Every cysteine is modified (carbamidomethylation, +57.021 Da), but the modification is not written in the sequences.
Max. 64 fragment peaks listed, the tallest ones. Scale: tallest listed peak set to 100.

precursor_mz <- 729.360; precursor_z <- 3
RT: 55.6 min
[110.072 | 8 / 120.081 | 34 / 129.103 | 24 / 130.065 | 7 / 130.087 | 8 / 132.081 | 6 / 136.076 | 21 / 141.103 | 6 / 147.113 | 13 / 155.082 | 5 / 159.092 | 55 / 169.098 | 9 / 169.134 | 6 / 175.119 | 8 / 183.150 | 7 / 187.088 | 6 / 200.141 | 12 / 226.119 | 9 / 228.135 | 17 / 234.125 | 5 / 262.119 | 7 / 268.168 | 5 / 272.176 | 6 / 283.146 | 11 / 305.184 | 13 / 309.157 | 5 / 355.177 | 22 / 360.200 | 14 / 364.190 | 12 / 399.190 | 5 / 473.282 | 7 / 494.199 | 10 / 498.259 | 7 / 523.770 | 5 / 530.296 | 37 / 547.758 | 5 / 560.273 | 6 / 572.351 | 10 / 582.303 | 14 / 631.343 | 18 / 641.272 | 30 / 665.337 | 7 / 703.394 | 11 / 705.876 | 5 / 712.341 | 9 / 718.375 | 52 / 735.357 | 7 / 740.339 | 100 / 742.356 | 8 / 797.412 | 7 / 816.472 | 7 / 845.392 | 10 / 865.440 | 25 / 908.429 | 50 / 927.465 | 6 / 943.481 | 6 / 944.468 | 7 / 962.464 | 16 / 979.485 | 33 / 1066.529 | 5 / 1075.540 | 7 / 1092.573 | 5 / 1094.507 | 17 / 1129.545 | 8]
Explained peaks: 147.113 y1 +K, 305.184 y3 +SA, 530.296 y5 +PQ, 631.343 y6 +T, 718.375 y7 +S, 865.440 y8 +F, 979.485 y9 +N, 1092.573 y10 +L, 494.199 b4, 641.272 b5 +F, 740.339 b6 +V, 908.429 b8 +PA, 1094.507 b9 +W, 547.758 b9++, 129.103 y1-H2O, 130.087 y1-NH3, 200.141 y2-H2O, 962.464 y9-NH3, 1075.540 y10-NH3, 712.341 a6, 141.103 internal PA-CO, 169.098 internal PA, 226.119 internal PQ, 228.135 internal LN, 234.125 internal NF-CO, 262.119 internal NF, 268.168 internal VPA, 355.177 internal PAW, 582.303 internal PAWLN, 110.072 Imm-H, 120.081 Imm-F, 159.092 Imm-W
Best candidate: [Acetyl]-AQHDFVPAWLNFSTPQSAK
Estimated probability: 99%
Mods: acetylation on the N-terminus
Chemical formula: C101H144N26O29
Calculated monoisotopic mass: 2185.0593 Da
Bond coverage: 12 of 18
From protein: Vasculin-like protein 1 (GPBP1L1, Q9HC44)
Residues: 2-20

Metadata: Source species: Homo sapiens. The protease used was trypsin. Ion dissociation was performed by HCD.